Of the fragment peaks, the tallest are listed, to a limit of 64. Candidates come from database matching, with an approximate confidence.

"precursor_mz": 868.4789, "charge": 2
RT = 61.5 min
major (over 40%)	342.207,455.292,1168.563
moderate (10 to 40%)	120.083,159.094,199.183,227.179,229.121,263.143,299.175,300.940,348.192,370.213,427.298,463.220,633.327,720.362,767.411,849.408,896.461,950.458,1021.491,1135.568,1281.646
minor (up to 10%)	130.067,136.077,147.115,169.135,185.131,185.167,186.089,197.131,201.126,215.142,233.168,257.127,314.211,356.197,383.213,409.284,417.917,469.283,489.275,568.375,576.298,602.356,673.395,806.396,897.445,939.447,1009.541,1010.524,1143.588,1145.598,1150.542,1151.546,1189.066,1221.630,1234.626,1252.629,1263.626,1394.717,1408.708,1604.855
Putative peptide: IDLIIFATESGIDNSK [90%]
PTMs: none | Bonds covered: 12 of 15 | Measured neutral mass: 1734.943 Da | Residues the ladder does not order: I1-D2, G11-I12, N14-S15
Ions assigned: {"y1": 147.115, "y3": 348.192, "y4": 463.220, "y6": 633.327, "y7": 720.362, "y8": 849.408, "y9": 950.458, "y10": 1021.491, "y11": 1168.563, "y12": 1281.646, "b2": 229.121, "b3": 342.207, "b4": 455.292, "b5": 568.375, "y11-H2O": 1150.542, "y11-NH3": 1151.546, "a2": 201.126, "a3": 314.211, "a4": 427.298, "int. LI-CO": 199.183, "int. LI": 227.179, "imm(F)": 120.083}

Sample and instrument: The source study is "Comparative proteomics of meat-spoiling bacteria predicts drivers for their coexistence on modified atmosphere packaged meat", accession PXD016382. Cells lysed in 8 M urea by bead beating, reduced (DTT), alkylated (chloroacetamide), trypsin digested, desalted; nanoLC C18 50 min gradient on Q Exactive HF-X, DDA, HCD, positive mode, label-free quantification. Experimental condition: material: bacterial cells; medium: meat simulation medium; time: exponential growth phase. Proteins were proteolysed with trypsin. Data were collected with HCD fragmentation on Q Exactive HF-X.